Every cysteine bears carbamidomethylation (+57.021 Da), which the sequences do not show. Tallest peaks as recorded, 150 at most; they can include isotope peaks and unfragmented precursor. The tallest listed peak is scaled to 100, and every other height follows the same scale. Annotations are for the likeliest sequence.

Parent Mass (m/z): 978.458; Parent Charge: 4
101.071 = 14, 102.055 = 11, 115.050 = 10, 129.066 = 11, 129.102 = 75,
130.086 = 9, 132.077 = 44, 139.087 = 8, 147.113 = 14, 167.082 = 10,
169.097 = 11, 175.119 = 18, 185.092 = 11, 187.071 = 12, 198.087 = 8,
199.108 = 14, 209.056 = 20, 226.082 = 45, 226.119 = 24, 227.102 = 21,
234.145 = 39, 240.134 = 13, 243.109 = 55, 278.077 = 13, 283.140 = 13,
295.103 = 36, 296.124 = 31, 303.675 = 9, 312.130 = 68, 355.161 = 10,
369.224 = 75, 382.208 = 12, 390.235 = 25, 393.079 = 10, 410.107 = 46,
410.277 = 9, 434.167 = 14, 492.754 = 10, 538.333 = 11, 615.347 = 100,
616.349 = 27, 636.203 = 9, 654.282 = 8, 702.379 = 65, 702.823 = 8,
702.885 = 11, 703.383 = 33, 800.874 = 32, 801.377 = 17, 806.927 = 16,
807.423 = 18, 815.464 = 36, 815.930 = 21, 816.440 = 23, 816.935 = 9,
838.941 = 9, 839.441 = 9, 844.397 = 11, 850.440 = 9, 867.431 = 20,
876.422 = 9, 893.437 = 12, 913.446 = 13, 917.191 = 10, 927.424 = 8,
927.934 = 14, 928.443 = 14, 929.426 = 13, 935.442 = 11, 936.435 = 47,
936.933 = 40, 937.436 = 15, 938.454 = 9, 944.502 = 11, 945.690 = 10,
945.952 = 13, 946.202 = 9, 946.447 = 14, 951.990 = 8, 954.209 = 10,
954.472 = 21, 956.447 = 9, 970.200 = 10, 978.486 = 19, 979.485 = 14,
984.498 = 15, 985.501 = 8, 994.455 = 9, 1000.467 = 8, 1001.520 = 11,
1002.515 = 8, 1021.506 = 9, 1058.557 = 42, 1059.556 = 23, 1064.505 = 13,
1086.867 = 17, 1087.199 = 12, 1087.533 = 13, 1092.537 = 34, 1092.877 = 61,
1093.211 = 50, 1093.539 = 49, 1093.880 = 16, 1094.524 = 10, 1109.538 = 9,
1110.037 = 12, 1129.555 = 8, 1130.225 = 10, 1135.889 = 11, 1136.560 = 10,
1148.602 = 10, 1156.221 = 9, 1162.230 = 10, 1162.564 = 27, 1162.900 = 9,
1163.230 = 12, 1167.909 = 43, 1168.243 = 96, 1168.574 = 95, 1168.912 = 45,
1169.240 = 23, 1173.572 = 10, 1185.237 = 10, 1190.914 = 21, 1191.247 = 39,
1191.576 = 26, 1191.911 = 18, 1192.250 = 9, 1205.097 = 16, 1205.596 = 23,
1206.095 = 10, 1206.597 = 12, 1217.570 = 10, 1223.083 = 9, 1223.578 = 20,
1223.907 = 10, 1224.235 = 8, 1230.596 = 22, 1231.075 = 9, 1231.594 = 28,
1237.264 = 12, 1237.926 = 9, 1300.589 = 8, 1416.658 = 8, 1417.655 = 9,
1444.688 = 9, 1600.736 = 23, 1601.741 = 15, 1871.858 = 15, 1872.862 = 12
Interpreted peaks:
- y1, 147.113
- y2, 234.145
- y4, 390.235
- y6, 615.347
- y7, 702.379
- y8, 815.464
- y9, 944.502
- y10, 1001.520
- y11, 1058.557
- y12, 1173.572
- y13, 1230.596
- y15, 1416.658
- y17, 1600.736
- y17 2+, 800.874
- y18 2+, 844.397
- y20, 1871.858
- y20 2+, 936.435
- y21 2+, 1000.467
- y22 2+, 1064.505
- y25 2+, 1205.097
- y34 3+, 1092.537
- y36 3+, 1167.909
- y37 3+, 1223.578
- b2, 243.109
- b3, 410.107
- b5, 636.203
- b18 2+, 956.447
- y1-H2O, 129.102
- y1-NH3, 130.086
- y10-NH3, 984.498
- y10-NH3 2+, 492.754
- y20-H2O 2+, 927.424
- y20-NH3 2+, 927.934
- b2-NH3, 226.082
- b3-H3PO4, 312.130
- b3-NH3, 393.079
- b14-H3PO4 2+, 702.823
- GG internal, 115.050
- PS-H2O internal, 167.082
- PS internal, 185.092
- GE internal, 187.071
- PE-CO internal, 199.108
- QP internal, 226.119
- PE internal, 227.102
- PQG internal, 283.140
- PQGV internal, 382.208
- PLAK internal, 410.277
- PLAKQ internal, 538.333
- imm. Q, 101.071
- imm. E, 102.055
- y6 isotope, 616.349
- y7 isotope, 703.383
- y17 2+ isotope, 801.377
- y20-NH3 2+ isotope, 928.443
- y20 2+ isotope, 936.933
- y20 2+ 2nd isotope, 937.436
- y10-NH3 isotope, 985.501
- y10 isotope, 1002.515
- y11 isotope, 1059.556
- y34 3+ isotope, 1092.877
- y34 3+ 2nd isotope, 1093.211
- y34 3+ 3rd isotope, 1093.539
- y36 3+ isotope, 1168.243
- y36 3+ 2nd isotope, 1168.574
- y36 3+ 3rd isotope, 1168.912
- y25 2+ isotope, 1205.596
- y25 2+ 2nd isotope, 1206.095
- y25 2+ 3rd isotope, 1206.597
- y37 3+ isotope, 1223.907
- y37 3+ 2nd isotope, 1224.235
- y13 isotope, 1231.594
- y15 isotope, 1417.655
- y17 isotope, 1601.741
- y20 isotope, 1872.862
Candidate: NQS(+79.97)PEPSSGPRGEVPLAKQPSSPSGEGDGGELSPQGVSK (prob. 98%)
Mods: phosphorylation on S3 | Molecular formula: C159H257N48O65P | Intensity explained: 63% | Source protein: Raftlin (RFTN1, Q14699) | Observed mass: 3909.803 Da | Residues whose order the peaks leave open: N1-Q2, P4-E5, P6-V14, P15-A17, P20-S21, P23-S24, G25-E26, P34-Q35, G36-V37

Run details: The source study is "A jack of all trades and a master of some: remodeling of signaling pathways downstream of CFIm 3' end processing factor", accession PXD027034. Biological source: Homo sapiens. Conditions of this sample: material: cultured cells (cell line). For these measurements the instrument was Q Exactive HF.